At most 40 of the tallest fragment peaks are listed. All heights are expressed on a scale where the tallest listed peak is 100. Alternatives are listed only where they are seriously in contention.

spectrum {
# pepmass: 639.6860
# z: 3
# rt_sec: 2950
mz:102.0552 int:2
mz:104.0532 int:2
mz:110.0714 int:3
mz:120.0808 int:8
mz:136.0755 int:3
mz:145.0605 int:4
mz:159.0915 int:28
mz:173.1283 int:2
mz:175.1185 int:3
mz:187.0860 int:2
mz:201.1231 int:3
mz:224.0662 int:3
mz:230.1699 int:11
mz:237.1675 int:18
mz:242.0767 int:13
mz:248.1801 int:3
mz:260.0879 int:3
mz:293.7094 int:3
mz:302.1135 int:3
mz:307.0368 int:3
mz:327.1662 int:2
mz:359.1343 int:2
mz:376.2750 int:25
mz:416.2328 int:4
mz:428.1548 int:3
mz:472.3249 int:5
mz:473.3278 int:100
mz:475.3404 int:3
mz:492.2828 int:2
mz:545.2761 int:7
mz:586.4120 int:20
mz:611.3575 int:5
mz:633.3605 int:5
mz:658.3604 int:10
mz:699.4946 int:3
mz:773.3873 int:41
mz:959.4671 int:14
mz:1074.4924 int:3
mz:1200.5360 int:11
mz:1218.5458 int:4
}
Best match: (tmt)-ADELDWN(deam)GSILPK(tmt) - 98%
Mods: a TMT 6/10/11-plex tag on the N-terminus, deamidation on N7 and a TMT 6/10/11-plex tag on K13
Calculated monoisotopic mass: 1916.0297 Da
Explained intensity: 86%
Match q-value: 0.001
Order taken from the database: A1-D2, G8-S9
Fragment annotation: 102.0552 Imm-E, 145.0605 GS internal, 159.0915 Imm-W, 173.1283 SI-CO internal, 201.1231 SI internal, 230.1699 intact tag, 237.1675 y2++, 242.0767 N(deam)GS-H2O internal, 260.0879 N(deam)GS internal, 293.7094 y3++, 302.1135 DW internal, 359.1343 WN(deam)G internal, 376.2750 y1+, 416.2328 b2+, 473.3278 y2+, 545.2761 b3+, 586.4120 y3+, 658.3604 b4+, 699.4946 y4+, 773.3873 b5+, 959.4671 b6+, 1074.4924 b7+, 1200.5360 b9-H2O+, 1218.5458 b9+

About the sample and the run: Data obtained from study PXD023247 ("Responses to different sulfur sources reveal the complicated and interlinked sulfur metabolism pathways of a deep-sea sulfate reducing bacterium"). The sample was taken from Oceanidesulfovibrio marinus. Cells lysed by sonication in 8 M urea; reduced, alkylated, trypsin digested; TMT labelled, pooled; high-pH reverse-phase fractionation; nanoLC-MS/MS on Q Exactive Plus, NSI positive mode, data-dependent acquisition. Experimental condition: run type: fraction series; strain: CS1; material: cells. Enzyme used for proteolysis: trypsin. How were the spectra acquired? On Q Exactive Plus, using HCD.